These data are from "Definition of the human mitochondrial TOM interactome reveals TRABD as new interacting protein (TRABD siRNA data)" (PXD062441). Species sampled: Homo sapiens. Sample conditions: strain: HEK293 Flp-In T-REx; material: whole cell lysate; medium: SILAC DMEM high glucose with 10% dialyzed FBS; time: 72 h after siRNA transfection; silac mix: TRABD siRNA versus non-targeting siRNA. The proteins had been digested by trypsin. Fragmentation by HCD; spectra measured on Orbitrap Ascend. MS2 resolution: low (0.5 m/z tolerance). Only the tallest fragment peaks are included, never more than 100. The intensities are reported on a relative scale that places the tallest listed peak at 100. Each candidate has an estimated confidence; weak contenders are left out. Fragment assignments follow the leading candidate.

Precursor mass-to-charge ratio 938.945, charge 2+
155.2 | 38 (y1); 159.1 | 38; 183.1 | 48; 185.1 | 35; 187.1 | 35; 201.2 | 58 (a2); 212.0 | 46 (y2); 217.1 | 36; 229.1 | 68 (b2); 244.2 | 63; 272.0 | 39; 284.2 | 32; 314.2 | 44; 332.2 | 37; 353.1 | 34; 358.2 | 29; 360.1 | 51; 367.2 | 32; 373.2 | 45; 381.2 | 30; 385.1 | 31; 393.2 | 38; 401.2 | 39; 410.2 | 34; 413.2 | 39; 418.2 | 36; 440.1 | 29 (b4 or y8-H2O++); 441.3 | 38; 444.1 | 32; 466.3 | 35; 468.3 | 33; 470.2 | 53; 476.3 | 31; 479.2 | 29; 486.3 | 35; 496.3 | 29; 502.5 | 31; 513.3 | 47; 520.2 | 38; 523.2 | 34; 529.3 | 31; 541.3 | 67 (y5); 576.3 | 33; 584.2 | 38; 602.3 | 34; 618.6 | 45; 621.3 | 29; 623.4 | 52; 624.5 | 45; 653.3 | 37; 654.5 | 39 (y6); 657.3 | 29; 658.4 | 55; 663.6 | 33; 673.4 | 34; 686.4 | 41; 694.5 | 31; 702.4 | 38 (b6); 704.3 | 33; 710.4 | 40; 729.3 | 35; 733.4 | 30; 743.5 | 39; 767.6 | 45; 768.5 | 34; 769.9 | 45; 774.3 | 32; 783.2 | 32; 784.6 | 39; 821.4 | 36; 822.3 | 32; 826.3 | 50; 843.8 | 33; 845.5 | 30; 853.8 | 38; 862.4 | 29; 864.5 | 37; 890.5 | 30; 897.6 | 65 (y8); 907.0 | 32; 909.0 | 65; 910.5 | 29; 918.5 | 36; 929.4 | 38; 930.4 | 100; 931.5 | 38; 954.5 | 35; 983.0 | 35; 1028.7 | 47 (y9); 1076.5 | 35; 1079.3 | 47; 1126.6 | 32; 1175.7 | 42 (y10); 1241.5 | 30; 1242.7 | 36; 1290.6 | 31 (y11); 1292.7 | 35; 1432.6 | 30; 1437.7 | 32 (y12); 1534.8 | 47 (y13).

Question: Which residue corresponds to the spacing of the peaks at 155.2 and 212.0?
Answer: Observed 56.8, residue mass 57.0, matched to glycine (G).

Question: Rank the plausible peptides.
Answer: {"VENPFDFMENISLEGK(+8)": "99%"}

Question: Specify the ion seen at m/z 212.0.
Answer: The ion y2 accounts for m/z 212.0: the last 2 residues (GK), charge 1+.

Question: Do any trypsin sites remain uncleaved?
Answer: No, none.

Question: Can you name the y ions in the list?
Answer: y1, y2, y5, y6, y8, y9, y10, y11, y12 and y13.

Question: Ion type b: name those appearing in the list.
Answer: b2 and b6.